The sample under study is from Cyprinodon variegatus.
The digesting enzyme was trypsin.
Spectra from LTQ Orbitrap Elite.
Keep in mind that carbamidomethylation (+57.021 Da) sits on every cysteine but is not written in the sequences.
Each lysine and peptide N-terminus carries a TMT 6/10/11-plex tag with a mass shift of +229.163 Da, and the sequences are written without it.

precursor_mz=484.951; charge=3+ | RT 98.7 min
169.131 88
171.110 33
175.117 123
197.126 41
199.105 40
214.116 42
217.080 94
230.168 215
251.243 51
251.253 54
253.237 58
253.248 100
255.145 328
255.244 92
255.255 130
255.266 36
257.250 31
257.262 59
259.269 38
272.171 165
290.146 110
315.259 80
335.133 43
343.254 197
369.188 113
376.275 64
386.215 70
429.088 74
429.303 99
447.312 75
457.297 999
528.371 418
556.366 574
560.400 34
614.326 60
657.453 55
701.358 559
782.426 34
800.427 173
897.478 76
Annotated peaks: 175.117 y1 +R, 272.171 y2 +P, 386.215 y3 +N, 614.326 y5 +EV, 701.358 y6 +S, 800.427 y7 +V, 897.478 y8 +P, 343.254 b1 +L, 457.297 b2 +N, 556.366 b3 +V, 255.145 y2-NH3, 369.188 y3-NH3, 315.259 a1, 429.303 a2, 528.371 a3
ID: LNVPVSEVNPR [confident, 99%]
Modifications: only the fixed ones; Intensity explained: 70%; Bonds covered: 9 of 10; Protein: Sodium/potassium-transporting ATPase subunit alpha (A0A3Q2FU86); Precursor neutral mass: 1451.831 Da